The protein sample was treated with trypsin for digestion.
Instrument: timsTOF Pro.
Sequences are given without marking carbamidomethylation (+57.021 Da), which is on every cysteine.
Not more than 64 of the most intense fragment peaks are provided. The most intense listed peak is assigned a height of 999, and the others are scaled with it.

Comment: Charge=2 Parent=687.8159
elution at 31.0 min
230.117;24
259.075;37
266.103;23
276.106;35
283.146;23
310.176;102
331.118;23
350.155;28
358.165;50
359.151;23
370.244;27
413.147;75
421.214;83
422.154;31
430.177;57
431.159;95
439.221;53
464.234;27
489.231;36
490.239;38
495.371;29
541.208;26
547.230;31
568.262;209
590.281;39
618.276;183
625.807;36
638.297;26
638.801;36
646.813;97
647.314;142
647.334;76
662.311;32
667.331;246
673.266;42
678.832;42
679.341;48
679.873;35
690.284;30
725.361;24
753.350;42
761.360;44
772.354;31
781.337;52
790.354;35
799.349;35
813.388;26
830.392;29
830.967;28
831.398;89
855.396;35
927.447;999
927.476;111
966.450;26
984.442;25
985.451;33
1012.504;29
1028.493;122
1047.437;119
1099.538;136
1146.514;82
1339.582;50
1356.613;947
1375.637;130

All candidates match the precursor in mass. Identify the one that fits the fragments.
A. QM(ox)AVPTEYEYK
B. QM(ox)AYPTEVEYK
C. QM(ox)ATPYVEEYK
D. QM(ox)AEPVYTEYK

C

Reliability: 0.99
Labelled peaks:
259.075 b2-NH3
276.106 b2
310.176 y2
358.165 int. VEE
421.214 y3-H2O
422.154 int. EEY
430.177 b4-H2O
431.159 b4-NH3
439.221 y3
464.234 y7²⁺
568.262 y4
618.276 int. PYVEE
667.331 y5
690.284 b6-H2O
781.337 int. PYVEEY
790.354 b7-NH3
830.392 y6
927.447 y7
1028.493 y8
1047.437 b9-H2O
1099.538 y9